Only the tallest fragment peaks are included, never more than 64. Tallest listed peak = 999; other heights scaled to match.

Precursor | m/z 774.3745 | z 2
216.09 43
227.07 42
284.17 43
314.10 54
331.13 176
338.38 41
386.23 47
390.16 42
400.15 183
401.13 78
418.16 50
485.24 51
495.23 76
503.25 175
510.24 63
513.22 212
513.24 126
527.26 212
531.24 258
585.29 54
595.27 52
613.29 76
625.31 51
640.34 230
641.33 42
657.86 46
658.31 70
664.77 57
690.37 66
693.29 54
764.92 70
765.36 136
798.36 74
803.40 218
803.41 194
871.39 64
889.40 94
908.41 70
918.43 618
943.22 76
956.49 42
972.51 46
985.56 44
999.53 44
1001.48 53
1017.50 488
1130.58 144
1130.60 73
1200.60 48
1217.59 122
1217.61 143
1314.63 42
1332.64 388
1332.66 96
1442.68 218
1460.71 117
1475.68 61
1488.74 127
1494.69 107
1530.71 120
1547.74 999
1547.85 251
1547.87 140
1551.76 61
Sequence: SQDSLVDYINEHK
Certainty: 99%
PTMs: none; Molecular formula: C66H102N18O25; Mass error: +5.2 ppm; Backbone bonds with an ion: 10 of 12; Protein match: 3-phosphoglycerate dehydrogenase (D1632_09050, A0A3M7LE32); Protein positions: 30-42; Protein's organism: Chryseobacterium nematophagum; Peptide ends: one end was not made by the enzyme
Fragment annotation:
216.09 43 ?
227.07 42 ?
284.17 43 y2+
314.10 54 b3-NH3+
331.13 176 b3+
338.38 41 ?
386.23 47 ?
390.16 42 a4+
400.15 183 b4-H2O+
401.13 78 b4-NH3+
418.16 50 b4+
485.24 51 ?
495.23 76 ?
503.25 175 a5+
510.24 63 y4-NH3+
513.22 212 ?
513.24 126 b5-H2O+
527.26 212 y4+
531.24 258 b5+
585.29 54 ?
595.27 52 ?
613.29 76 b6-NH3+
625.31 51 ?
640.34 230 y5+
641.33 42 ?
657.86 46 ?
658.31 70 y11-NH3++
664.77 57 ?
690.37 66 ?
693.29 54 ?
764.92 70 ?
765.36 136 prec-H2O++
798.36 74 ?
803.40 218 ?
803.41 194 y6+
871.39 64 ?
889.40 94 ?
908.41 70 b8+
918.43 618 y7+
943.22 76 ?
956.49 42 ?
972.51 46 ?
985.56 44 ?
999.53 44 ?
1001.48 53 ?
1017.50 488 y8+
1130.58 144 y9+
1130.60 73 ?
1200.60 48 y10-NH3+
1217.59 122 ?
1217.61 143 y10+
1314.63 42 y11-H2O+
1332.64 388 y11+
1332.66 96 ?
1442.68 218 y12-H2O+
1460.71 117 y12+
1475.68 61 ?
1488.74 127 ?
1494.69 107 ?
1530.71 120 ?
1547.74 999 prec+
1547.85 251 ?
1547.87 140 ?
1551.76 61 ?

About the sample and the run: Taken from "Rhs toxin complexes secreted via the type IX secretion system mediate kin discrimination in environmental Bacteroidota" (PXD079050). The sample was obtained from Chryseobacterium nematophagum. Conditions of this sample: material: culture supernatant (secreted proteins); time: overnight culture; extract: TCA precipitation. Peptides were produced with trypsin as the protease. Acquisition instrument: timsTOF HT.